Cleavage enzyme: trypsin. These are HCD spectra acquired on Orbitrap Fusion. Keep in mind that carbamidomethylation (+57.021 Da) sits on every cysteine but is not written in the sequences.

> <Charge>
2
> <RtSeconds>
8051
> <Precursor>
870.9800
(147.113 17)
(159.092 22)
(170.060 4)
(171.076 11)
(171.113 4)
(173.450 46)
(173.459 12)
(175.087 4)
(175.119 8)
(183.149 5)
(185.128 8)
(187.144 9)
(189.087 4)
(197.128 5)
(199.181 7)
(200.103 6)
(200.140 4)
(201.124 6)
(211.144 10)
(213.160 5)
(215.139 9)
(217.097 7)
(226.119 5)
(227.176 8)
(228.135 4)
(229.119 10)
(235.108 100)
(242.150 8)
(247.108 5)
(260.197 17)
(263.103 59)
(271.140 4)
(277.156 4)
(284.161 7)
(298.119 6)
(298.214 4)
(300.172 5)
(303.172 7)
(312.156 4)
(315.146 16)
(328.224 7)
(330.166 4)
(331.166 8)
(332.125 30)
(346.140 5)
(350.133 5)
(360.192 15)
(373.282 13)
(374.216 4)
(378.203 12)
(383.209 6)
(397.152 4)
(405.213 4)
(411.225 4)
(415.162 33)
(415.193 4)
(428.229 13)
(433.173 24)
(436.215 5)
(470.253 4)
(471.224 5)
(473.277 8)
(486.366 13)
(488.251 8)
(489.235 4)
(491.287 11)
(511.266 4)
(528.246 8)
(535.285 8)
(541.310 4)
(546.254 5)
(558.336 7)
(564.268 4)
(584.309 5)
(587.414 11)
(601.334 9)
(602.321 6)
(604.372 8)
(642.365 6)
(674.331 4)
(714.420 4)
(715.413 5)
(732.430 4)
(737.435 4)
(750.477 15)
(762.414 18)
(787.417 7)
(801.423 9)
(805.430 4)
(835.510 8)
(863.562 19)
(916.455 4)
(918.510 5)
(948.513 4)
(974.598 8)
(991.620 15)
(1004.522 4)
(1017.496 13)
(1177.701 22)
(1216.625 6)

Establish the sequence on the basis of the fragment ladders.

For precursor m/z 870.9800 and charge 2+: neutral mass 1739.945 Da.

y ions read from the C-terminal end; the starting point is water plus a proton (19.018):
y1 147.113: +128.095 = K
y2 260.197: +113.084 = L/I
y3 373.282: +113.085 = L/I
y4 486.366: +113.084 = L/I
y5 587.414: +101.048 = T
y6 750.477: +163.063 = Y
y7 863.562: +113.085 = L/I
y8 991.620: +128.058 = Q
y9 1177.701: +186.081 = W
Between the last y ion and the whole peptide (MH+): 563.25 = an open gap

With a proton (1.007) as the starting point, the b ladder from the N-terminus reads:
b2 263.103: +262.096 = a gap that may be D + F, or M + M (this step gives no order)
b3 350.133: +87.030 = S
b5 564.268: +214.135 = a gap that may be L/I + T (this step gives no order)

Result: <262.096>S<214.135>WQLYTLLLK, incomplete where a mass is shown. L = Leu or Ile.

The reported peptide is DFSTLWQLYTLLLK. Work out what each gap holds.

- DF: calculated 262.095, observed 262.096
- TL: calculated 214.132, observed 214.135
Total: 1739.950 Da calculated, 1739.945 Da from the precursor.

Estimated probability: 99%
Peak assignments: 147.113 is y1, 159.092 is Imm-W, 235.108 is a2, 260.197 is y2, 263.103 is b2, 328.224 is internal TLL, 332.125 is b3-H2O, 350.133 is b3, 360.192 is internal LYT-H2O, 373.282 is y3, 378.203 is internal LYT, 405.213 is internal QLY, 428.229 is internal LWQ, 433.173 is b4-H2O, 486.366 is y4, 488.251 is internal STLW, 491.287 is internal LYTL, 541.310 is internal LWQL, 546.254 is b5-H2O, 564.268 is b5, 587.414 is y5, 750.477 is y6, 863.562 is y7, 974.598 is y8-NH3, 991.620 is y8, 1177.701 is y9